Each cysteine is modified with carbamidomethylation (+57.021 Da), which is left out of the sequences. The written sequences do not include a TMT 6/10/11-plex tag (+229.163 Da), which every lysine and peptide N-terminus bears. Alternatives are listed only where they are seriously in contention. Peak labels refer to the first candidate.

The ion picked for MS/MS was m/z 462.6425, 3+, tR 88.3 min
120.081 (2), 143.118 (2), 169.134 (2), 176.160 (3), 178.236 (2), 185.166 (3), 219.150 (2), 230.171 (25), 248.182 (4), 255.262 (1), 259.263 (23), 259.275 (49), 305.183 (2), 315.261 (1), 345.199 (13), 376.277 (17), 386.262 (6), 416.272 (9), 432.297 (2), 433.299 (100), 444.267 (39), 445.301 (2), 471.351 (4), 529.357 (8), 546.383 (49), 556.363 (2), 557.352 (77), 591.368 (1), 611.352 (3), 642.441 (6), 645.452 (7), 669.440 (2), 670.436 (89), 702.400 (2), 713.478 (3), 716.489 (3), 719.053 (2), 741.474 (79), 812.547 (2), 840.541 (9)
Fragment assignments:
* 230.171 = whole tag
* 345.199 = b1
* 376.277 = y1
* 416.272 = a2
* 433.299 = y2
* 444.267 = b2
* 529.357 = a3
* 546.383 = y3
* 557.352 = b3
* 642.441 = a4
* 645.452 = y4
* 670.436 = b4
* 713.478 = a5
* 716.489 = y5
* 741.474 = b5
* 812.547 = y6-17
* 840.541 = b6
Hits: {"DVILAVIGK": "99%"}
Intensity explained: 81%; Backbone bonds with an ion: 8 of 8; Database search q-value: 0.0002; Protein: 3-isopropylmalate dehydratase large subunit (leuC, P80858); Position in protein: 182-190; Measured neutral mass: 1384.906 Da

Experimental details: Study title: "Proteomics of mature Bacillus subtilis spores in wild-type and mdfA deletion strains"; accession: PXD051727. This one is from Bacillus subtilis PY79. Conditions of this sample: strain: PY79; material: mature spores; extract: high pH reversed-phase peptide fraction; fraction: 7. Protease for the digest: trypsin. Analysis was carried out on Orbitrap Fusion.